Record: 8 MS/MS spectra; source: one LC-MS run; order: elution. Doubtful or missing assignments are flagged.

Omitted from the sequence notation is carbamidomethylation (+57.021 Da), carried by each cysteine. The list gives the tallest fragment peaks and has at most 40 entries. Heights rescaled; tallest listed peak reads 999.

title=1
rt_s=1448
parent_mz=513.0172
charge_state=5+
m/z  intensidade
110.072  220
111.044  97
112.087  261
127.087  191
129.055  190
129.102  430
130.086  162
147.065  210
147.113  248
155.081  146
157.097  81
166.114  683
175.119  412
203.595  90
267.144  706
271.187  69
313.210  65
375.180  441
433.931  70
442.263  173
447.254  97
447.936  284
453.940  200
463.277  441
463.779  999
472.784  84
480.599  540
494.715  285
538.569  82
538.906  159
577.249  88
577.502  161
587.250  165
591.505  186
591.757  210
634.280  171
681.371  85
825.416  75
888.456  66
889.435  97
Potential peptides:
* VGPGNHGT[Phospho]EGSGGERHSDTDSDRR isolated at M+1 | 25%
* VGPGNHGTEGS[Phospho]GGERHSDTDSDRR isolated at M+1 | 25%
* VGPGNHGTEGSGGERHS[Phospho]DTDSDRR isolated at M+1 | 10%
The fragments leave the site open.
Precursor neutral mass: 2560.050 Da (M+1 peak)
What each peak is (top candidate):
| m/z | ion |
|---|---|
| 175.119 | y1 |
| 166.114 | y2^2 |
| 267.144 | y4^2 |
| 375.180 | y6^2 |
| 157.097 | b2 |
| 313.210 | y2-18 |
| 129.102 | a2 |
| 110.072 | H immonium |
| 112.087 | R-17 immonium |

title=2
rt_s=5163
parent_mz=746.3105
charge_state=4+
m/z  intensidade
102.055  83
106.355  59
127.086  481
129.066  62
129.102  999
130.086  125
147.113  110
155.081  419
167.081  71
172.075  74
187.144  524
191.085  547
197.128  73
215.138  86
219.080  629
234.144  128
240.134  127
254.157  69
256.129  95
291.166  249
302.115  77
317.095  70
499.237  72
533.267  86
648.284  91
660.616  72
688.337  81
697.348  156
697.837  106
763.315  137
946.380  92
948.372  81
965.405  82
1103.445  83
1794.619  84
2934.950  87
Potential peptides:
* M[Oxidation]ATLTSGGEKPNKDLESCS[Phospho]DDDNQGSK isolated at M+2 | 30%
* M[Oxidation]ATLTSGGEKPNKDLES[Phospho]CSDDDNQGSK isolated at M+2 | 25%
* M[Oxidation]ATLTS[Phospho]GGEKPNKDLESCSDDDNQGSK isolated at M+2 | 10%
* M[Oxidation]AT[Phospho]LTSGGEKPNKDLESCSDDDNQGSK isolated at M+2 | 10%
The fragments leave the site open.
Precursor neutral mass: 2981.213 Da (M+2 peak)
What each peak is (top candidate):
| m/z | ion |
|---|---|
| 147.113 | y1 |
| 234.144 | y2 |
| 291.166 | y3 |
| 533.267 | y5 |
| 763.315 | y7 |
| 219.080 | b2 |
| 129.102 | y1-18 |
| 130.086 | y1-17 |
| 155.081 | b2-64 |
| 256.129 | b3-64 |
| 302.115 | b3-18 |
| 191.085 | a2 |
| 697.348 | internal-PNKDLE |
| 102.055 | E immonium |

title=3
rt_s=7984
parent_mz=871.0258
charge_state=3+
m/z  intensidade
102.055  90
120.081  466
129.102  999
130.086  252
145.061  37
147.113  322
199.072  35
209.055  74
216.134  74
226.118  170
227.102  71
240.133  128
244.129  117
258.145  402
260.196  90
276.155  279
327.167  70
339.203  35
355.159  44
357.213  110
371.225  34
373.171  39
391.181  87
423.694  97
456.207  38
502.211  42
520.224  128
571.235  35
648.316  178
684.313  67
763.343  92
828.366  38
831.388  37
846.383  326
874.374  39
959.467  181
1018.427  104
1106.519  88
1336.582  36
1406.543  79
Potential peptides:
* KDLGSTEDGDGTDDFLT[Phospho]DKEDEK isolated at M+1 | 99%
PTMs: phosphorylation on T17
Matched intensity: 86%
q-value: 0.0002
Source protein: Surfeit locus protein 2 (SURF2, Q15527)
Organism: Homo sapiens
Precursor neutral mass: 2610.056 Da (M+1 peak)
Residues whose order the peaks leave open: K1-D2, G4-D8, G9-D10, G11-D14, F15-T17
What each peak is:
| m/z | ion |
|---|---|
| 147.113 | y1 |
| 276.155 | y2 |
| 391.181 | y3 |
| 520.224 | y4 |
| 648.316 | y5 |
| 763.343 | y6 |
| 244.129 | b2 |
| 357.213 | b3 |
| 846.383 | b8 |
| 423.694 | b8^2 |
| 1018.427 | b10 |
| 1406.543 | b14 |
| 129.102 | y1-18 |
| 130.086 | y1-17 |
| 258.145 | y2-18 |
| 373.171 | y3-18 |
| 502.211 | y4-18 |
| 959.467 | y8-98 |
| 1336.582 | y11-98 |
| 226.118 | b2-18 |
| 227.102 | b2-17 |
| 339.203 | b3-18 |
| 828.366 | b8-18 |
| 216.134 | a2 |
| 145.061 | internal-GS |
| 102.055 | E immonium |
| 120.081 | F immonium |

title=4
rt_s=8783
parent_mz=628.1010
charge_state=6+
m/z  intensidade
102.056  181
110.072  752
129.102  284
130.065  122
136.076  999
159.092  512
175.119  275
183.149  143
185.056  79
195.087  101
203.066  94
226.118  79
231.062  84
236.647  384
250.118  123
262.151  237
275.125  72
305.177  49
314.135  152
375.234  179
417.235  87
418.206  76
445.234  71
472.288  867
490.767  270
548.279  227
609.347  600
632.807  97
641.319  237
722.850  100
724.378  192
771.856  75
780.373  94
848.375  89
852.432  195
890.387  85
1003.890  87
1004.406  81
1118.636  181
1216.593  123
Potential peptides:
* IGHHS[Phospho]TS[Phospho]DDSSAYRSVDEVNYWDKQDHPISR isolated at M+2 | 5%
* IGHHS[Phospho]TSDDSSAYRS[Phospho]VDEVNYWDKQDHPISR isolated at M+2 | 5%
* IGHHS[Phospho]TSDDS[Phospho]SAYRSVDEVNYWDKQDHPISR isolated at M+2 | 5%
* IGHHS[Phospho]TSDDSS[Phospho]AYRSVDEVNYWDKQDHPISR isolated at M+2 | 5%
The fragments leave the site open.
Precursor neutral mass: 3762.562 Da (M+2 peak)
What each peak is (top candidate):
| m/z | ion |
|---|---|
| 175.119 | y1 |
| 262.151 | y2 |
| 375.234 | y3 |
| 472.288 | y4 |
| 236.647 | y4^2 |
| 609.347 | y5 |
| 305.177 | y5^2 |
| 724.378 | y6 |
| 852.432 | y7 |
| 490.767 | y8^2 |
| 548.279 | y9^2 |
| 641.319 | y10^2 |
| 722.850 | y11^2 |
| 445.234 | b4 |
| 418.206 | y7-17^2 |
| 632.807 | y10-17^2 |
| 1003.890 | b18-98^2 |
| 417.235 | a4 |
| 185.056 | internal-DS-18 |
| 195.087 | internal-GH |
| 203.066 | internal-DS |
| 231.062 | internal-DD |
| 275.125 | internal-HH |
| 102.056 | E immonium |
| 110.072 | H immonium |
| 136.076 | Y immonium |
| 159.092 | W immonium |

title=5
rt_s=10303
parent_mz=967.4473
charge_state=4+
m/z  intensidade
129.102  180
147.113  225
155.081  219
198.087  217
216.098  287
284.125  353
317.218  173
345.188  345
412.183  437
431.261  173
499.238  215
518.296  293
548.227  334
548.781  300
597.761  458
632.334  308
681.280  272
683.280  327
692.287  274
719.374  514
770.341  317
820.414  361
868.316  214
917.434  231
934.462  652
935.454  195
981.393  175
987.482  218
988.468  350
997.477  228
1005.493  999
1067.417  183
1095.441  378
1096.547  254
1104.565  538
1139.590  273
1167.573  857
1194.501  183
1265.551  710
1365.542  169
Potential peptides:
* STRPGS[Phospho]SDINVAPGEQGPDQEETNTLVANTSNSNGLK isolated at M+2 | 45%
* STRPGSS[Phospho]DINVAPGEQGPDQEETNTLVANTSNSNGLK isolated at M+2 | 35%
The fragments leave the site open.
Source protein: Proton-coupled zinc antiporter SLC30A1 (SLC30A1, Q9Y6M5)
Organism: Homo sapiens
Precursor neutral mass: 3865.760 Da (M+2 peak)
What each peak is (top candidate):
| m/z | ion |
|---|---|
| 147.113 | y1 |
| 317.218 | y3 |
| 431.261 | y4 |
| 518.296 | y5 |
| 632.334 | y6 |
| 719.374 | y7 |
| 820.414 | y8 |
| 934.462 | y9 |
| 1005.493 | y10 |
| 1104.565 | y11 |
| 345.188 | b3 |
| 868.316 | b8 |
| 981.393 | b9 |
| 1095.441 | b10 |
| 548.227 | b10^2 |
| 1194.501 | b11 |
| 597.761 | b11^2 |
| 1265.551 | b12 |
| 129.102 | y1-18 |
| 917.434 | y9-17 |
| 987.482 | y10-18 |
| 988.468 | y10-17 |
| 770.341 | b8-98 |
| 997.477 | b10-98 |
| 499.238 | b10-98^2 |
| 1096.547 | b11-98 |
| 1167.573 | b12-98 |
| 155.081 | internal-PG |
| 198.087 | internal-TN-18 |
| 216.098 | internal-TN |
| 284.125 | internal-PGE |
| 412.183 | internal-PGEQ |

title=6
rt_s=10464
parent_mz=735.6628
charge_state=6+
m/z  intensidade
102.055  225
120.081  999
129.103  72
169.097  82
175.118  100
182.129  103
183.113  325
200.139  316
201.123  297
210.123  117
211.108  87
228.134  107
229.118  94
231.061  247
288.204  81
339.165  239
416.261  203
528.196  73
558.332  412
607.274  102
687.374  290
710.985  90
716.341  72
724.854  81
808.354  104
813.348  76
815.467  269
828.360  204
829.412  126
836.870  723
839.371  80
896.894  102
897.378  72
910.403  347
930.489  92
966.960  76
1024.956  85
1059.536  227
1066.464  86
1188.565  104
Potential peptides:
* QVEPPAKKPATPAEDDEDDDIDLFGS[Phospho]DNEEEDKEAAQLR isolated at M+2 | 90%
PTMs: phosphorylation on S26
Matched intensity: 81%
Source protein: Elongation factor 1-delta (EEF1D, P29692)
Organism: Homo sapiens
Precursor neutral mass: 4407.933 Da (M+2 peak)
Residues whose order the peaks leave open: Q1-V2, E3-D27, N28-E29
What each peak is:
| m/z | ion |
|---|---|
| 175.118 | y1 |
| 288.204 | y2 |
| 416.261 | y3 |
| 558.332 | y5 |
| 687.374 | y6 |
| 815.467 | y7 |
| 930.489 | y8 |
| 1059.536 | y9 |
| 1188.565 | y10 |
| 716.341 | y12^2 |
| 228.134 | b2 |
| 808.354 | y14-98^2 |
| 836.870 | y15-98^2 |
| 910.403 | y16-98^2 |
| 966.960 | y17-98^2 |
| 210.123 | b2-18 |
| 211.108 | b2-17 |
| 339.165 | b3-18 |
| 829.412 | b16-17^2 |
| 1066.464 | b20-17^2 |
| 200.139 | a2 |
| 169.097 | internal-PA |
| 201.123 | internal-VE-28 |
| 229.118 | internal-VE |
| 231.061 | internal-DD |
| 102.055 | E immonium |
| 120.081 | F immonium |

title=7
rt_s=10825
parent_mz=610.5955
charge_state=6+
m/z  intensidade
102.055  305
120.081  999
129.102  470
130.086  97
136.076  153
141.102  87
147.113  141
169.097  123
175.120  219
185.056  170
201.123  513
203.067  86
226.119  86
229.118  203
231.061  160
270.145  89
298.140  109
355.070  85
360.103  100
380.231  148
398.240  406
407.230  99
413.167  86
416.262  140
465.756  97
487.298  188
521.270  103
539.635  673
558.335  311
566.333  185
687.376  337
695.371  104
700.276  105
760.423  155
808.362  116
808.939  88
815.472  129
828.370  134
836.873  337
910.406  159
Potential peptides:
* KPATPAEDDEDDDIDLFGS[Phospho]DNEEEDKEAAQLR isolated at M+1 | 90%
PTMs: phosphorylation on S19
Matched intensity: 72%
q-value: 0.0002
Source protein: Elongation factor 1-delta (EEF1D, P29692)
Organism: Homo sapiens
Precursor neutral mass: 3657.529 Da (M+1 peak)
Residues whose order the peaks leave open: K1-T4, P5-A6, D8-D13, I14-E24, Q30-L31
What each peak is:
| m/z | ion |
|---|---|
| 175.120 | y1 |
| 416.262 | y3 |
| 487.298 | y4 |
| 558.335 | y5 |
| 687.376 | y6 |
| 815.472 | y7 |
| 465.756 | y8^2 |
| 398.240 | b4 |
| 566.333 | b6 |
| 695.371 | b7 |
| 700.276 | b13^2 |
| 521.270 | y9-18^2 |
| 808.362 | y14-98^2 |
| 836.873 | y15-98^2 |
| 910.406 | y16-98^2 |
| 380.231 | b4-18 |
| 141.102 | internal-PA-28 |
| 169.097 | internal-PA |
| 201.123 | internal-DI-28 |
| 203.067 | internal-DD-28 |
| 229.118 | internal-DI |
| 231.061 | internal-DD |
| 270.145 | internal-PAT |
| 298.140 | internal-PAE |
| 360.103 | internal-EDD |
| 413.167 | internal-PAED |
| 102.055 | E immonium |
| 120.081 | F immonium |

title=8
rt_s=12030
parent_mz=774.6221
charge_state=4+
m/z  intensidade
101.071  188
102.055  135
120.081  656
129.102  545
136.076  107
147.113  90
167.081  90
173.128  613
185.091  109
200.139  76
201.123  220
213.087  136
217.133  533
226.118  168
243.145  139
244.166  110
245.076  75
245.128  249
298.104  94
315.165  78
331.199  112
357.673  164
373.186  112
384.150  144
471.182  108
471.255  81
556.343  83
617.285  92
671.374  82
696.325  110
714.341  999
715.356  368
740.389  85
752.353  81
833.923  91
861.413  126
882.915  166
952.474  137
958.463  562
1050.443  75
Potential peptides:
* SINKLDS[Phospho]PDPFKLNDPFQPFPGNDSPK isolated at M+1 | 98%
PTMs: phosphorylation on S7
Matched intensity: 89%
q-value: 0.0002
Source protein: Epidermal growth factor receptor substrate 15 (EPS15, P42566)
Organism: Homo sapiens
Precursor neutral mass: 3094.459 Da (M+1 peak)
Residues whose order the peaks leave open: S1-I2, K4-L5, S7-D9, P10-D15, P16-Q18, G22-D24
What each peak is:
| m/z | ion |
|---|---|
| 147.113 | y1 |
| 244.166 | y2 |
| 331.199 | y3 |
| 617.285 | y6 |
| 714.341 | y7 |
| 357.673 | y7^2 |
| 861.413 | y8 |
| 958.463 | y9 |
| 201.123 | b2 |
| 315.165 | b3 |
| 556.343 | b5 |
| 671.374 | b6 |
| 1050.443 | b9 |
| 882.915 | b15^2 |
| 129.102 | y1-18 |
| 696.325 | y7-18 |
| 740.389 | b7-98 |
| 952.474 | b9-98 |
| 833.923 | b15-98^2 |
| 173.128 | a2 |
| 167.081 | internal-SP-18 |
| 185.091 | internal-SP |
| 213.087 | internal-PD |
| 217.133 | internal-PF-28 |
| 226.118 | internal-QP |
| 243.145 | internal-NK |
| 245.128 | internal-PF |
| 373.186 | internal-PFQ |
| 384.150 | internal-PGND |
| 471.182 | internal-PGNDS |
| 471.255 | internal-NKLD |
| 101.071 | Q immonium |
| 120.081 | F immonium |

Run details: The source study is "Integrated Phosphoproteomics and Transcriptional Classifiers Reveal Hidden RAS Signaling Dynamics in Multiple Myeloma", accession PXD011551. Sample from Homo sapiens. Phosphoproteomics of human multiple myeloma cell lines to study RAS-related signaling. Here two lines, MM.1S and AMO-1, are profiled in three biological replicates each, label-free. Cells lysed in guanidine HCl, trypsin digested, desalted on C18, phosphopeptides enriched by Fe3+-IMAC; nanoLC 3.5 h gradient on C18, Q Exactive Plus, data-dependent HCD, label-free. The sample: health: multiple myeloma; strain: MM.1S; extract: phosphopeptide enrichment (Fe3+-IMAC). Enzyme used for proteolysis: trypsin. The instrument was Q Exactive Plus, and the fragmentation method was HCD.